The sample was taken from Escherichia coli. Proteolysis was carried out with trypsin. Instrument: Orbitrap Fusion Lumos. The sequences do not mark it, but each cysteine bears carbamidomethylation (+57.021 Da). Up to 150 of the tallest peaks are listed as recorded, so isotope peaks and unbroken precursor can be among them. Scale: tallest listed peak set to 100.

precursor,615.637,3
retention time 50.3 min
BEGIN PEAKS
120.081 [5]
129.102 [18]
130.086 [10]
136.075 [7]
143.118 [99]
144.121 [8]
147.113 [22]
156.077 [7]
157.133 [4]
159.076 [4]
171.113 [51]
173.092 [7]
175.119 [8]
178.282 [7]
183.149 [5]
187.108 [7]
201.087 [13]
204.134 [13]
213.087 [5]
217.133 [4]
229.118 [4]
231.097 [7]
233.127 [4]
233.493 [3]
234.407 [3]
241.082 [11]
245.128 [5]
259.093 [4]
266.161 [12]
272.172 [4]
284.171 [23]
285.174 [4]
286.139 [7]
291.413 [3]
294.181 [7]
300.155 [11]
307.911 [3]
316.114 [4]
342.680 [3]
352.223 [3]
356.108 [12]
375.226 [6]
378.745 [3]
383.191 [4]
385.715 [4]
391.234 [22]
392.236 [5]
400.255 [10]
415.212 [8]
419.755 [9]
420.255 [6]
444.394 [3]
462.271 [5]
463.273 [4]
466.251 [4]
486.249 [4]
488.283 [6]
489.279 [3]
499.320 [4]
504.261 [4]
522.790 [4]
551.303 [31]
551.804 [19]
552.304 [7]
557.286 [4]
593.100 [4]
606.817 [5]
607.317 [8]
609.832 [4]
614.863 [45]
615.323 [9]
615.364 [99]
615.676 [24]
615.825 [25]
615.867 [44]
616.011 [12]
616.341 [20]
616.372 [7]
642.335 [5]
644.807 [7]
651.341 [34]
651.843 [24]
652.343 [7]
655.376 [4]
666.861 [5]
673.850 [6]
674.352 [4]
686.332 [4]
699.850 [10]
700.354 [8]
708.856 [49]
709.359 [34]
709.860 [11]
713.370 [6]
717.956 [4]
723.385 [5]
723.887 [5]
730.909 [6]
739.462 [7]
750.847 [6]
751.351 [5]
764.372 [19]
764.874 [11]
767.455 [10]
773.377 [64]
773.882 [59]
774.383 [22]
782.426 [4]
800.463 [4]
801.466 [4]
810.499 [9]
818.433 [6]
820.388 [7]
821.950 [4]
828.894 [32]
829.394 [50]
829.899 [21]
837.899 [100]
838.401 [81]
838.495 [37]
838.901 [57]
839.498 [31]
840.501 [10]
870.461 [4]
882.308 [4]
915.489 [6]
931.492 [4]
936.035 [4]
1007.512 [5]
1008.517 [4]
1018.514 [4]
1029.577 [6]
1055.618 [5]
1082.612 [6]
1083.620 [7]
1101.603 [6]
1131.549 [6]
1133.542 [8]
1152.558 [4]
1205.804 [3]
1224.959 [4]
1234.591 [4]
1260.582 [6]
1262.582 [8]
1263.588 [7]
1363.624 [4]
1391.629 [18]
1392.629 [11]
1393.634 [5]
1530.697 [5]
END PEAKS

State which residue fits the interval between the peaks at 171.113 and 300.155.
They sit 129.042 apart, and that matches glutamate (E) (residue mass 129.043).

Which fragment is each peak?
y1 = 147.113, y2 = 284.171, y3 = 415.212, y4 = 486.249, y5 = 557.286, y8 = 931.492, y8 2+ = 466.251, y9 2+ = 522.790, y10 = 1101.603, y10 2+ = 551.303, y12 2+ = 651.341, y13 2+ = 708.856, y14 2+ = 773.377, y15 2+ = 837.899, b2 = 171.113, b3 = 300.155, b12 2+ = 644.807, y1-H2O = 129.102, y1-NH3 = 130.086, y2-H2O = 266.161, y11-H2O 2+ = 606.817, y12-H2O 2+ = 642.335, y13-H2O 2+ = 699.850, y14-H2O 2+ = 764.372, y15-H2O 2+ = 828.894, a2 = 143.118, internal AE-CO = 173.092, internal AE = 201.087, internal EE-CO = 231.097, internal EE-H2O = 241.082, internal EE = 259.093, internal EDA = 316.114, Imm-F = 120.081, a2 iso1 = 144.121, y2 iso1 = 285.174, y10 2+ iso1 = 551.804, y10 2+ iso2 = 552.304, y12 2+ iso1 = 651.843, y12 2+ iso2 = 652.343, y13-H2O 2+ iso1 = 700.354, y13 2+ iso1 = 709.359, y13 2+ iso2 = 709.860, y14-H2O 2+ iso1 = 764.874, y14 2+ iso1 = 773.882, y14 2+ iso2 = 774.383, y15-H2O 2+ iso1 = 829.394, y15-H2O 2+ iso2 = 829.899, y15 2+ iso1 = 838.401, y15 2+ iso2 = 838.901

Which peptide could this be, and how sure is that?
GLEEDAEGLRAFAAMHK, probability 99%

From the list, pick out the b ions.
b2, b3 and b12.

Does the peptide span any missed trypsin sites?
After R10; 1 in total.

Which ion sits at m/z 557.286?
m/z 557.286 is identified as y5, representing the last 5 residues (AAMHK), charge 1+.

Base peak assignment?
The signal at m/z 837.899 corresponds to y15 2+, namely the last 15 residues (EEDAEGLRAFAAMHK), charge 2+.